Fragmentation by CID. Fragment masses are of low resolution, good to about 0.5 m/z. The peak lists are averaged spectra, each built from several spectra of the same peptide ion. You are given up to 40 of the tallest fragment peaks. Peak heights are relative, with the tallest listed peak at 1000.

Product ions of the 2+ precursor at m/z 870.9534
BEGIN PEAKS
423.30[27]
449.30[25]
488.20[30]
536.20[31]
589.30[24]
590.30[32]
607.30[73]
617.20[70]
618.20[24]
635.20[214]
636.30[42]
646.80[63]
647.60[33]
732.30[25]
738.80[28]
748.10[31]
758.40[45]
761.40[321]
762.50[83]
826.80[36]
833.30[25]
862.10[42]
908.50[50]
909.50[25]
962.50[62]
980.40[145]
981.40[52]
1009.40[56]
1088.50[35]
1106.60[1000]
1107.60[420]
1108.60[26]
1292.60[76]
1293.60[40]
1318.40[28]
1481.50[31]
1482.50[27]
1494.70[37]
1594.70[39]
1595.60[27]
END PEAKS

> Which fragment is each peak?
y3	423.30
y4	536.20
y6	761.40
y7	908.50
y8	1009.40
y9	1106.60
y10	1292.60
y10++	646.80
y12	1494.70
b5	635.20
b6	732.30
b7	833.30
b8	980.40
b12	1481.50
b13	1594.70
y9-H2O	1088.50
y12-H2O++	738.80
b5-H2O	617.20
b8-H2O	962.50
a5	607.30
prec-H2O++	862.10
b5 13C	636.30
y6 13C	762.50
y7 13C	909.50
b8 13C	981.40
y9 13C	1107.60
y10 13C	1293.60
b12 13C	1482.50
b13 13C	1595.60

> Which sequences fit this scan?
- VFSDWPTFPQLYIK 99%

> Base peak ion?
m/z 1106.60 is assigned as y9, that is, the last 9 residues (PTFPQLYIK), charge 1+.

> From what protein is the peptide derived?
Monothiol glutaredoxin-4 (grx4, O74790), residues 206 to 219.

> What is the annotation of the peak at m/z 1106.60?
Assignment for m/z 1106.60: y9, i.e. the last 9 residues (PTFPQLYIK), charge 1+.